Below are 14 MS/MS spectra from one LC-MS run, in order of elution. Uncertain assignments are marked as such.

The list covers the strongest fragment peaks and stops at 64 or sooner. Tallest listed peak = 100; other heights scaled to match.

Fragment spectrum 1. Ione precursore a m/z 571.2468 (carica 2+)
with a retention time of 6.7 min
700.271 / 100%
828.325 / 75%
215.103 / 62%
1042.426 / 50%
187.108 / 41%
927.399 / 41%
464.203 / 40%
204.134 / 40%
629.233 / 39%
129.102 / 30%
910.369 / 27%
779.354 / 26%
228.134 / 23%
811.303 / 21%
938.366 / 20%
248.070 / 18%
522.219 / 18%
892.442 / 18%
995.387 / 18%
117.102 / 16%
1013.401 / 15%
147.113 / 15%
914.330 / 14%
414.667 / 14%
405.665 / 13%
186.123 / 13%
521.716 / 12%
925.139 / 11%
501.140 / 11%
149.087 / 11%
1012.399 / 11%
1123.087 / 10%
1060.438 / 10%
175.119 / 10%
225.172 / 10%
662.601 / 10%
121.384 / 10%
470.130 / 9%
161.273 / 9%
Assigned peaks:
147.113: y1
204.134: y2
629.233: y6
700.271: y7
828.325: y8
414.667: y8^2+
927.399: y9
464.203: y9^2+
1042.426: y10
521.716: y10^2+
215.103: b2
938.366: b9
995.387: b10
129.102: y1-H2O
186.123: y2-H2O
811.303: y8-NH3
405.665: y8-H2O^2+
910.369: y9-NH3
187.108: a2
228.134: internal-VQ
Rank 1: VDVQAGGC[+57.0215]EGK plus a sodium ion in place of a proton (+21.982 Da), site not determined
Probability: 90%
Also possible: none
Precursor neutral mass: 1140.479 Da

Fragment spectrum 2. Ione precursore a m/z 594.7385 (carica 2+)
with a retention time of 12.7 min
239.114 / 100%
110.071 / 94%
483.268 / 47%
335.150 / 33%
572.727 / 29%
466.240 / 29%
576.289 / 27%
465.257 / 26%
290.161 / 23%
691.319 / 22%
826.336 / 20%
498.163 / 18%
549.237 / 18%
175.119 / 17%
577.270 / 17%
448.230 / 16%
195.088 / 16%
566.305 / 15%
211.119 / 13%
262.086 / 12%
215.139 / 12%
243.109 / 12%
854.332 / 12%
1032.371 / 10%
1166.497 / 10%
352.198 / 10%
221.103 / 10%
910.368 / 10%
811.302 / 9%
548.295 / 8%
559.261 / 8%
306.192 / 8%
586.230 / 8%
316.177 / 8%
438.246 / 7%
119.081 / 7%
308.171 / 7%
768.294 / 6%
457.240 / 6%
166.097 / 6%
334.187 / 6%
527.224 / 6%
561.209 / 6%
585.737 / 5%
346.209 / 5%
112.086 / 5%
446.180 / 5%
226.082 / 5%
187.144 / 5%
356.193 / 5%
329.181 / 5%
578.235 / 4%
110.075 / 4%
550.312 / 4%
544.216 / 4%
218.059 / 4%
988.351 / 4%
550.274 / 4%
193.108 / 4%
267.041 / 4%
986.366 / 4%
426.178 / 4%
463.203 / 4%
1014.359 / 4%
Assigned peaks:
175.119: y1
335.150: y2
578.235: y4
691.319: y5
544.216: y8^2+
262.086: b2
498.163: b4
854.332: b7
1014.359: b8
446.180: y3-H2O
561.209: y4-NH3
811.302: y6-NH3
910.368: y7-NH3
826.336: a7
986.366: a8
585.737: precursor-H2O^2+
586.230: precursor-NH3^2+
112.086: immonium R-NH3
Rank 1: TC[+57.0215]VDINEC[+57.0215]R + a sodium ion in place of a proton (+21.982 Da) (site open)
Probability: 90%
Also possible: none
Precursor neutral mass: 1187.462 Da

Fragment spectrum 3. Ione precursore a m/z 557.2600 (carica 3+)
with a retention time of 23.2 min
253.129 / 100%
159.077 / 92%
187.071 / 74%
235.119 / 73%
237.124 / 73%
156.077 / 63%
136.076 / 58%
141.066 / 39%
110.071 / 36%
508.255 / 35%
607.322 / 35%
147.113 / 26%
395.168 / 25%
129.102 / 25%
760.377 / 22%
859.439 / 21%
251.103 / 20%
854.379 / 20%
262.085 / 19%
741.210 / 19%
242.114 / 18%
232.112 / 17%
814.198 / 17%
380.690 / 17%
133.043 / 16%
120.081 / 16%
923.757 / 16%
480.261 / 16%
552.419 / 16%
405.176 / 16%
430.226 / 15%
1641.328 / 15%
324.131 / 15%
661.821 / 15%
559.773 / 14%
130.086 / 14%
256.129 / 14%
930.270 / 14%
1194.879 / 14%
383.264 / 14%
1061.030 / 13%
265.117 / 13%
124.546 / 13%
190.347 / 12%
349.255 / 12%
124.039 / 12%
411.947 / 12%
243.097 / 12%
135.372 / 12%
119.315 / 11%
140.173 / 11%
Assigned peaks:
156.077: y1
253.129: y2
760.377: y7
380.690: y7^2+
859.439: y8
430.226: y8^2+
559.773: y10^2+
187.071: b2
235.119: y2-H2O
159.077: a2
324.131: internal-GHE
395.168: internal-GHEA
110.071: immonium H
133.043: immonium C(cam)
136.076: immonium Y
Rank 1: GETYTC[+57.0215]VVGHEALPH
Probability: 90%
Also possible: none
Monoisotopic mass: 1668.7566 Da; Backbone bonds with an ion: 6 of 14; Precursor neutral mass: 1668.758 Da; Peptide ends: one end was not made by the enzyme

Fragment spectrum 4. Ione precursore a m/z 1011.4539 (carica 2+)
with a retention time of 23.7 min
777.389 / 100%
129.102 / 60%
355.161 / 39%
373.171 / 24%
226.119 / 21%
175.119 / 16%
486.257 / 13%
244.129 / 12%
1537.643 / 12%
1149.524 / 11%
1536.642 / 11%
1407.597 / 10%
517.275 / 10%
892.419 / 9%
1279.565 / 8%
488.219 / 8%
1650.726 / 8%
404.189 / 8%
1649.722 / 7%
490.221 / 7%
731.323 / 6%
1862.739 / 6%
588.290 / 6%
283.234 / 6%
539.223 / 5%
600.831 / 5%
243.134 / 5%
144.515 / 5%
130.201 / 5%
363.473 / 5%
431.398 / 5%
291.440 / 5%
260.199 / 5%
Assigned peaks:
175.119: y1
404.189: y3
517.275: y4
777.389: y6
892.419: y7
1149.524: y9
1407.597: y11
1536.642: y12
1649.722: y13
244.129: b2
373.171: b3
486.257: b4
226.119: b2-H2O
355.161: b3-H2O
129.102: a1
243.134: internal-EI
1537.643: y12 M+1
1650.726: y13 M+1
Rank 1: [+57.0215]-VSEIEEEQEDPYLNDR
Probability: 70%
Also possible: none
Precursor neutral mass: 2020.893 Da

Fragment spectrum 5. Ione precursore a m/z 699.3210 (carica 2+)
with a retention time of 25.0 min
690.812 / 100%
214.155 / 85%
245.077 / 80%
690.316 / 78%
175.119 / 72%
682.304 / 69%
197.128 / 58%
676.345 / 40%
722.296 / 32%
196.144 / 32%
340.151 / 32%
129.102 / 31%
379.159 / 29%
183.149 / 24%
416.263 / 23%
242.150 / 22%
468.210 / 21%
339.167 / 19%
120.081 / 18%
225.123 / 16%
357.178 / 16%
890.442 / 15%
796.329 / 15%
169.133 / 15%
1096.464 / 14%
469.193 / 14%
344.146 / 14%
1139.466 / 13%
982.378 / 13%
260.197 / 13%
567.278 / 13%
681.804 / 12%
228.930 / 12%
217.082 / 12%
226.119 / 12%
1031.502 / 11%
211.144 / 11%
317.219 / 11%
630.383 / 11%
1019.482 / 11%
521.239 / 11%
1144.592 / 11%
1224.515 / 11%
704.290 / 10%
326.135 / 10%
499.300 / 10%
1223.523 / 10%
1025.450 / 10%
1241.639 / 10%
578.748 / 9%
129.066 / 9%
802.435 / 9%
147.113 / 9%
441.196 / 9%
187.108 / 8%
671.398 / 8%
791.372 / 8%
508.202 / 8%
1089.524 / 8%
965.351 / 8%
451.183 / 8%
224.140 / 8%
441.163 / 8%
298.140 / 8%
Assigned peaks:
175.119: y1
416.263: y3
676.345: y5
791.372: y6
890.442: y7
1019.482: y8
578.748: y9^2+
242.150: b2
379.159: b3
508.202: b4
722.296: b6
982.378: b8
1223.523: b10
1139.466: y9-NH3
224.140: b2-H2O
225.123: b2-NH3
704.290: b6-H2O
965.351: b8-NH3
214.155: a2
690.316: precursor-H2O^2+
690.812: precursor-NH3^2+
326.135: internal-EVD-H2O
344.146: internal-EVD
Rank 1: QIDEVDMELQR + a sodium ion in place of a proton (+21.982 Da) (site open)
Probability: 90%
Also possible: none
Precursor neutral mass: 1396.627 Da

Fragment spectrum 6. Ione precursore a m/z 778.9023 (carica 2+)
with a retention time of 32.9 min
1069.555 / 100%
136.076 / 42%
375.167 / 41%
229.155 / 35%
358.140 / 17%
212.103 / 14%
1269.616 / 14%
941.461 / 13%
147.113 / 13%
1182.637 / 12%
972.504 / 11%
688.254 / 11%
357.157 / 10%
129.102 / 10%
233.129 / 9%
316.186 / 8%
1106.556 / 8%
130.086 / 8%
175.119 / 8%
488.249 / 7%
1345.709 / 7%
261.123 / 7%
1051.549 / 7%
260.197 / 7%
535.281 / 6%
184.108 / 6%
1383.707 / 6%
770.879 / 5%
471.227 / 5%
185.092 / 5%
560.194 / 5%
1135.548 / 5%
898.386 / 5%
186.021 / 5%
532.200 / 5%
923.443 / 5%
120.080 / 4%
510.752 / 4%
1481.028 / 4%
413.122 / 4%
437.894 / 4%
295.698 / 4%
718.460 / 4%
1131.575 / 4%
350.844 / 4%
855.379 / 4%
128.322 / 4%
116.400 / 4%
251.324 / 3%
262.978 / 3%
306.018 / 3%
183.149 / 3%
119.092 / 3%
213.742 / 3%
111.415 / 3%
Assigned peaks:
147.113: y1
260.197: y2
972.504: y8
1069.555: y9
535.281: y9^2+
1182.637: y10
1345.709: y11
212.103: b2
375.167: b3
488.249: b4
129.102: y1-H2O
130.086: y1-NH3
1051.549: y9-H2O
357.157: b3-H2O
358.140: b3-NH3
471.227: b4-NH3
184.108: a2
233.129: internal-PY-CO
261.123: internal-PY
136.076: immonium Y
Rank 1: NPYLPPETVTYLK with a sodium ion in place of a proton (+21.982 Da) (unlocalised)
Probability: 90%
Also possible: none
Precursor neutral mass: 1555.790 Da

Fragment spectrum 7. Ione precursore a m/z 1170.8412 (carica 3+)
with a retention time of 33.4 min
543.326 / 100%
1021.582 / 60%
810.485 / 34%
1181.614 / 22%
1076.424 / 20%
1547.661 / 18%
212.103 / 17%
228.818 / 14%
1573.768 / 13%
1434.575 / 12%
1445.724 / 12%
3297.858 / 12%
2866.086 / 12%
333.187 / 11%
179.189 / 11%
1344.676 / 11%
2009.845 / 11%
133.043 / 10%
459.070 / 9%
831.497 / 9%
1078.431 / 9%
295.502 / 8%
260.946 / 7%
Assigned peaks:
333.187: y3
543.326: y5
810.485: y8
1021.582: y10
1181.614: y11
1344.676: y12
1445.724: y13
1076.424: b9
1434.575: b13
1547.661: b14
212.103: internal-PN
133.043: immonium C(cam)
Rank 1: TC[+57.0215]QGN[+0.9840]GRWDGETAIC[+57.0215]DDGATYC[+57.0215]PNPGIPLGTR
Probability: 85%
Also possible: none
Monoisotopic mass: 3509.5035 Da; Backbone bonds with an ion: 10 of 31; Precursor neutral mass: 3509.502 Da

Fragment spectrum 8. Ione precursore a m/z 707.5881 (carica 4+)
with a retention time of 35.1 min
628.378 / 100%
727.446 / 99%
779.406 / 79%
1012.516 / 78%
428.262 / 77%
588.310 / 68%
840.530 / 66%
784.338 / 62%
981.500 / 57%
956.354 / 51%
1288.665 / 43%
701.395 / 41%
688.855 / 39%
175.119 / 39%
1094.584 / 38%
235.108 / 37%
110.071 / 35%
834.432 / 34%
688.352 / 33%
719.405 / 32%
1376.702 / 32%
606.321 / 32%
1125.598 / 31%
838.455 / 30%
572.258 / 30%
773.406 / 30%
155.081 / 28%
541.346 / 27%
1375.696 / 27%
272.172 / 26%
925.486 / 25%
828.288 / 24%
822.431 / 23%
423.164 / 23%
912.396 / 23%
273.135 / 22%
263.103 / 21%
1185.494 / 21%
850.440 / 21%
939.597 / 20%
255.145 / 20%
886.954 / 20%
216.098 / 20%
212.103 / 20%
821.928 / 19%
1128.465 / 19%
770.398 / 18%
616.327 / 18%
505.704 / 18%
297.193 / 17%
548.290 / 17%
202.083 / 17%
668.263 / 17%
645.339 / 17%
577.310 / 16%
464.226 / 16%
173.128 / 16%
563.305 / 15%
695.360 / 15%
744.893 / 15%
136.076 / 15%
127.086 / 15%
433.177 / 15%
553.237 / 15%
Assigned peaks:
175.119: y1
606.321: y6
719.405: y7
834.432: y8
981.500: y9
1094.584: y10
616.327: y11^2+
1288.665: y12
695.360: y13^2+
779.406: y15^2+
886.954: y17^2+
202.083: b2
553.237: b5
668.263: b6
828.288: b7
956.354: b8
588.310: y6-H2O
701.395: y7-H2O
770.398: y15-H2O^2+
464.226: internal-PATGH
577.310: internal-PATGHL
110.071: immonium H
Rank 1: SNVHDDC[+57.0215]QVTNPATGHLFDLSSLSGR
Probability: 90%
Also possible: none
Monoisotopic mass: 2826.2991 Da; Backbone bonds with an ion: 16 of 25; Precursor neutral mass: 2826.323 Da
Probably co-isolated: NWRDPDQTDGPGLSYLSSHIANVER, charge 4, m/z 707.59; its peaks: b4 572.258, b6 784.338, y7 838.455, b7 912.396, y8 925.486, y9 1012.516, y10 1125.598, b9 1128.465, b10 1185.494, y12 1375.696

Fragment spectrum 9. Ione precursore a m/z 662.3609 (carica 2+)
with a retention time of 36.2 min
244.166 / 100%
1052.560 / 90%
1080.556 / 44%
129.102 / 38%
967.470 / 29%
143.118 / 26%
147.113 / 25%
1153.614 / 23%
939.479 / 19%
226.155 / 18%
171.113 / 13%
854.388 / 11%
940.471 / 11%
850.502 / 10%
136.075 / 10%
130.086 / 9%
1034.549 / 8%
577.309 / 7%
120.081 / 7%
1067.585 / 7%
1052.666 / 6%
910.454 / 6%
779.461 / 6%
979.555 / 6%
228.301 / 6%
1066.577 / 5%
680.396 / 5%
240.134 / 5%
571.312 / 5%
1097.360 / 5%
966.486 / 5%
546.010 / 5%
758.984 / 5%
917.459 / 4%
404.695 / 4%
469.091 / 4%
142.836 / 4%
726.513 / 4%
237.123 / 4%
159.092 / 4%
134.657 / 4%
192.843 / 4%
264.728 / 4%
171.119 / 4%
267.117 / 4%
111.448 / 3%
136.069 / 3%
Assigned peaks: none made
Rank 1: not identified
Precursor neutral mass: 1322.707 Da

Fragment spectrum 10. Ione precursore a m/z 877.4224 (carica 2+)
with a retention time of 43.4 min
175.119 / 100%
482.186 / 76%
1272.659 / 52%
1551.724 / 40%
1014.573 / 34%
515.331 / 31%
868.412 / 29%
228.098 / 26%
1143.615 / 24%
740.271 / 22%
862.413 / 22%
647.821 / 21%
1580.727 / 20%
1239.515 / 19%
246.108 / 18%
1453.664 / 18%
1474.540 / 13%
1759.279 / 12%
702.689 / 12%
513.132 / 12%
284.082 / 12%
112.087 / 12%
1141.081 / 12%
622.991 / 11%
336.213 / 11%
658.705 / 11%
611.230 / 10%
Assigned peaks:
175.119: y1
515.331: y4
1014.573: y8
1143.615: y9
1272.659: y10
246.108: b3
482.186: b5
611.230: b6
740.271: b7
1239.515: b11
228.098: b3-H2O
868.412: precursor-H2O^2+
112.087: immonium R-NH3
Rank 1: SSAVDEEALWEQLVR with a sodium ion in place of a proton (+21.982 Da) (unlocalised)
Probability: 40%
Also possible: none
Precursor neutral mass: 1752.830 Da

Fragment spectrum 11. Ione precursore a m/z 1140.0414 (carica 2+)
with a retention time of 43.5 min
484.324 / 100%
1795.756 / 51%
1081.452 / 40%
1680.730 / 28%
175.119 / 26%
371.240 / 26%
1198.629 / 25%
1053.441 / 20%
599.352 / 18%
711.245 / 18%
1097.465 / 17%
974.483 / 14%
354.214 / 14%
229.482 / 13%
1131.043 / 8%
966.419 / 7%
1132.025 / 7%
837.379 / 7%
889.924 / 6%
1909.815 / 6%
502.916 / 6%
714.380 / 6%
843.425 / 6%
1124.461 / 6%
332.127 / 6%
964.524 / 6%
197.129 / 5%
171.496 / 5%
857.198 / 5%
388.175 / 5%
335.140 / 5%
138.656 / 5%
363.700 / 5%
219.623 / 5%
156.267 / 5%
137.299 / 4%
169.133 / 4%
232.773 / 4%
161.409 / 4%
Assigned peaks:
175.119: y1
371.240: y3
484.324: y4
599.352: y5
714.380: y6
843.425: y7
1198.629: y10
974.483: y16^2+
332.127: b3
837.379: b7
966.419: b8
1081.452: b9
1680.730: b14
1795.756: b15
354.214: y3-NH3
1131.043: precursor-H2O^2+
169.133: internal-PV-CO
197.129: internal-PV
Rank 1: AMELLQEEDLIEEDDIPVR and a sodium ion in place of a proton (+21.982 Da), position not fixed by the fragments
Probability: 90%
Also possible: none
Precursor neutral mass: 2278.068 Da

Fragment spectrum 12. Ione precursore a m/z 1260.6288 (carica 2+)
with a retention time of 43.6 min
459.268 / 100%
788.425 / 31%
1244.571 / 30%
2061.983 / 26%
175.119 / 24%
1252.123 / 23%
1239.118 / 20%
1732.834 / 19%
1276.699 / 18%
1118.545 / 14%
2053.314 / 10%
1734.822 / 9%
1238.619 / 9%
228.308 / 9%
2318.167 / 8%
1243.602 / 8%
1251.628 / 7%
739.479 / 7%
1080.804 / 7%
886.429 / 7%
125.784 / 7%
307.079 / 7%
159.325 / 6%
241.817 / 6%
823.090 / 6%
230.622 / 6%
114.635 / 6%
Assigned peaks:
175.119: y1
459.268: y4
788.425: y7
1276.699: y11
1244.571: b12
1732.834: b16
2061.983: b19
886.429: y8-NH3
1251.628: precursor-H2O^2+
1252.123: precursor-NH3^2+
Rank 1: AITPAYPANHADIIFDITDGNLR and a sodium ion in place of a proton (+21.982 Da), position not fixed by the fragments
Probability: 40%
Also possible: none
Precursor neutral mass: 2519.243 Da

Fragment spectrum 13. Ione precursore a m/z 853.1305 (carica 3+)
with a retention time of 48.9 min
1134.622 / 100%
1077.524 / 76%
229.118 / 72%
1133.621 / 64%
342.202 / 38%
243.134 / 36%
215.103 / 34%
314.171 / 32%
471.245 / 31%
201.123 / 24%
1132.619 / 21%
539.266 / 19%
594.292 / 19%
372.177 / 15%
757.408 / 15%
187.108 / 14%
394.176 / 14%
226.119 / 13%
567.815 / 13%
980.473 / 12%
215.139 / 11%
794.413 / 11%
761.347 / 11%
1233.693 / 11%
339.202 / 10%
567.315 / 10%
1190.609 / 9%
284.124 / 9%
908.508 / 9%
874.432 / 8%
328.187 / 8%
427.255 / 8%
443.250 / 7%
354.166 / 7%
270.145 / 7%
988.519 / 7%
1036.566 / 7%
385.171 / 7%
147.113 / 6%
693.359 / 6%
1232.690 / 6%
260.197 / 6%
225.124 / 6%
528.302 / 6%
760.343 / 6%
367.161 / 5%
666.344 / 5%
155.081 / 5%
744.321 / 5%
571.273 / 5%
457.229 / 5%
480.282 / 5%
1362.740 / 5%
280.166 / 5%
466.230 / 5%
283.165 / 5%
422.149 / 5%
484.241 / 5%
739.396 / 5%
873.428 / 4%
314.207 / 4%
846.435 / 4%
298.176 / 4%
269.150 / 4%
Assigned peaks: none made
Rank 1: unassigned
Precursor neutral mass: 2556.370 Da

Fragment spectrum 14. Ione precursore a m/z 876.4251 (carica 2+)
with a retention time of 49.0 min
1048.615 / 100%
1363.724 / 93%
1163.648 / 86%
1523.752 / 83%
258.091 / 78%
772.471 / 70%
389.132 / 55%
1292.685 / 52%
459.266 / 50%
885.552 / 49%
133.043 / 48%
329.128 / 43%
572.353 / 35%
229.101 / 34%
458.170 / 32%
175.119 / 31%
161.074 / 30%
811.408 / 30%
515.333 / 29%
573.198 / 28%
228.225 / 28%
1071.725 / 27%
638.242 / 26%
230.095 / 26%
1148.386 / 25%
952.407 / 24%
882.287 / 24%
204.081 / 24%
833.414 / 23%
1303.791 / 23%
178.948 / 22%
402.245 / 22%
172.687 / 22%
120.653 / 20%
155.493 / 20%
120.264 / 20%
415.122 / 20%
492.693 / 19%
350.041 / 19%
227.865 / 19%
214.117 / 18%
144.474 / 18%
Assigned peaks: none made
Rank 1: unassigned
Precursor neutral mass: 1750.836 Da

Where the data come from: The digestion used trypsin. Instrument: Q Exactive.